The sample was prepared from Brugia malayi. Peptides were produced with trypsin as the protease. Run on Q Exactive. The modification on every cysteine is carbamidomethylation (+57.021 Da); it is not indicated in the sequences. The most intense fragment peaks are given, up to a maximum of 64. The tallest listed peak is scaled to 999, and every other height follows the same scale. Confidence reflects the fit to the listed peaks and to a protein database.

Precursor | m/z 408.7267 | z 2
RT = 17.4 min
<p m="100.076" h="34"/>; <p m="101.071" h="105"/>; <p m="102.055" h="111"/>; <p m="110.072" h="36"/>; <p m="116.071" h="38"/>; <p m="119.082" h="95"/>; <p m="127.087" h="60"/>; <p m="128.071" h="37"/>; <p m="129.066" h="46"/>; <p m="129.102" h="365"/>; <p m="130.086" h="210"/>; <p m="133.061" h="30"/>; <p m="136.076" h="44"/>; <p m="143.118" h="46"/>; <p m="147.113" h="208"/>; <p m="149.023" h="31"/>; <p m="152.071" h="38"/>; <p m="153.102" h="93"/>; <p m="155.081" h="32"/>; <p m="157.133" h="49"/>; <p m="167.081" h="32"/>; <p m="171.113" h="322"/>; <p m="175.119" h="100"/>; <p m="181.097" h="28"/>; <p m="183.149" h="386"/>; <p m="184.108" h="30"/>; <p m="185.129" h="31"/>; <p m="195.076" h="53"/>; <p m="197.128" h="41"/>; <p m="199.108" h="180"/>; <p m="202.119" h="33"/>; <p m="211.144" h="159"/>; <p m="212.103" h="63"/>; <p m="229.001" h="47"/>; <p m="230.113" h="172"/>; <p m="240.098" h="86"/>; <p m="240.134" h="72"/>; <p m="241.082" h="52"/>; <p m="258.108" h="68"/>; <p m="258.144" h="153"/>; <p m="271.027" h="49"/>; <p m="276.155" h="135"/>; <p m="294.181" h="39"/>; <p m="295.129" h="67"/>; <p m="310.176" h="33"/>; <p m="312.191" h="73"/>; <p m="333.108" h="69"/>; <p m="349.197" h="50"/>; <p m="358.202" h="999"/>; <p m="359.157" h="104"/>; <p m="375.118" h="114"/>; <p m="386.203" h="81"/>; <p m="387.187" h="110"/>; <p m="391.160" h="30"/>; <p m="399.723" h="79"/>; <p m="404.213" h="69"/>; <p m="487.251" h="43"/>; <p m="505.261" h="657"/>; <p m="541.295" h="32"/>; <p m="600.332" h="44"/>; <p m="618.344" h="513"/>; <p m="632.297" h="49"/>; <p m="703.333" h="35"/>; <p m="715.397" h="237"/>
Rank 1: TPITQEK - 99%
Modifications: none
Formula: C35H61N9O13
Calculated monoisotopic mass: 815.4389 Da
Mass error: -0.0 ppm
Explained intensity: 79%
Bonds covered: 6 of 6
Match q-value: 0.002
Neutral mass: 815.439 Da
Order taken from the database: none
Fragment matches:
| m/z | ion |
|---|---|
| 101.071 | imm(Q) |
| 102.055 | imm(E) |
| 129.102 | y1-H2O+ |
| 130.086 | y1-NH3+ |
| 147.113 | y1+ |
| 171.113 | a2+ |
| 181.097 | b2-H2O+ |
| 183.149 | internal PI-CO |
| 199.108 | b2+ |
| 202.119 | internal TQ-CO |
| 211.144 | internal PI |
| 212.103 | internal TQ-H2O |
| 230.113 | internal TQ |
| 240.098 | internal QE-H2O |
| 258.108 | internal QE |
| 258.144 | y2-H2O+ |
| 276.155 | y2+ |
| 294.181 | b3-H2O+ |
| 312.191 | b3+ |
| 349.197 | y6-H2O++ |
| 358.202 | y6++ |
| 359.157 | internal TQE |
| 386.203 | y3-H2O+ |
| 387.187 | y3-NH3+ |
| 399.723 | precursor-H2O++ |
| 404.213 | y3+ |
| 487.251 | y4-H2O+ |
| 505.261 | y4+ |
| 541.295 | b5+ |
| 600.332 | y5-H2O+ |
| 618.344 | y5+ |
| 715.397 | y6+ |